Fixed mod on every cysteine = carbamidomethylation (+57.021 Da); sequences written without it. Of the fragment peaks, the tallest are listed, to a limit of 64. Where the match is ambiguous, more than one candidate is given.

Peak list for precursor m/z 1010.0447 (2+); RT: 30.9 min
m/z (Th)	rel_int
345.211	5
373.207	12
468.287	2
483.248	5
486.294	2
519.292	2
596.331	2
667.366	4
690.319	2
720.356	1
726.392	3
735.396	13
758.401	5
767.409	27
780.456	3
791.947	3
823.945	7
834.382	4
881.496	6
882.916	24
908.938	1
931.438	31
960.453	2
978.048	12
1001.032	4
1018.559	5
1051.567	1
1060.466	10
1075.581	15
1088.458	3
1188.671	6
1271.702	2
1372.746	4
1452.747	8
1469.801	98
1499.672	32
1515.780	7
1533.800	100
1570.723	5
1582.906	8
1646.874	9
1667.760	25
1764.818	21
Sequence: ASTIIPTM[Oxidation]IGHTIAIHNGR, 99%
PTMs: oxidation on M8 | Calculated mass: 2018.0731 Da | Mass error: +0.9 ppm | Cleavages seen: 10 of 18 | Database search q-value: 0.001 | Protein: Small ribosomal subunit protein uS19c (rps19, P56808) | Location: 37-55 | Species: Arabidopsis thaliana
Matched peaks: y4 at 483.248, y5 at 596.331, y6 at 667.366, y7 at 780.456, y8 at 881.496, y9 at 1018.559, y10 at 1075.581, y11 at 1188.671, y14 at 1533.800, y14++ at 767.409, y15 at 1646.874, y15++ at 823.945, b4 at 373.207, b5 at 486.294, y12-CH4SO at 1271.702, y13-CH4SO at 1372.746, y14-CH4SO at 1469.801, y14-H2O at 1515.780, y14-H2O++ at 758.401, y15-CH4SO++ at 791.947, b5-H2O at 468.287, prec-CH4SO++ at 978.048, prec-H2O++ at 1001.032

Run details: Source organism: Arabidopsis thaliana. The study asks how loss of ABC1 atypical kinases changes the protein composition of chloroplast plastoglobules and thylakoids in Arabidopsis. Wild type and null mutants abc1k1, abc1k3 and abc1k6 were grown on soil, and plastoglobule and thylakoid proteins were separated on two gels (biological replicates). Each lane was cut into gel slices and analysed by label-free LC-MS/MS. Proteins were subjected to digestion with trypsin. Acquired on Q Exactive.